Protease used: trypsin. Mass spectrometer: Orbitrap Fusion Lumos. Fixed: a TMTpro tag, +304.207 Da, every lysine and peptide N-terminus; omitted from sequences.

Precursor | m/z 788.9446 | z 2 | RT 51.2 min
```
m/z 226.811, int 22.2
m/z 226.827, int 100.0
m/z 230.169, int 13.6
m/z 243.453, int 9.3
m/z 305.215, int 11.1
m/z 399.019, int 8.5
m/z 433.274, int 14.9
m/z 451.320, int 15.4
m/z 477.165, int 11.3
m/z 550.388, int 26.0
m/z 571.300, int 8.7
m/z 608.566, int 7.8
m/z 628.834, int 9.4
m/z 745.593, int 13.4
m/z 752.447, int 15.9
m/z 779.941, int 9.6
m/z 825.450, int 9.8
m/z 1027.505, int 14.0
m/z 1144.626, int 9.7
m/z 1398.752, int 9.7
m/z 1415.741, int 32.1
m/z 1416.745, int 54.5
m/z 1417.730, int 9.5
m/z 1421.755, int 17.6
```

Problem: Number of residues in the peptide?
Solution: It has 9 residues.

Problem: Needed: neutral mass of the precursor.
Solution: Neutral mass = 2 × (m/z − 1.00728) = 1575.875 Da.

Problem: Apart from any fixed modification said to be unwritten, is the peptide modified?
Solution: No reportable modification.

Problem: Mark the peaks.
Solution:
  451.320 y1
  550.388 y2
  752.447 y4
  1144.626 y8
  433.274 b1
  825.450 b5
  1027.505 b7
  779.941 p-H2O(2+)
  305.215 intact tag

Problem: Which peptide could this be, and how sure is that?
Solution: QSFSASDVK
Certainty: 0.98
Other candidates: none close

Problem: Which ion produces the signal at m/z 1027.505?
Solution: The signal at m/z 1027.505 corresponds to b7, namely the first 7 residues (QSFSASD), charge 1+.

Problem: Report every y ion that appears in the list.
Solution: y1, y2, y4 and y8.

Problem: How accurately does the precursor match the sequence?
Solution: -0.5 ppm, based on a calculated m/z of 788.9450.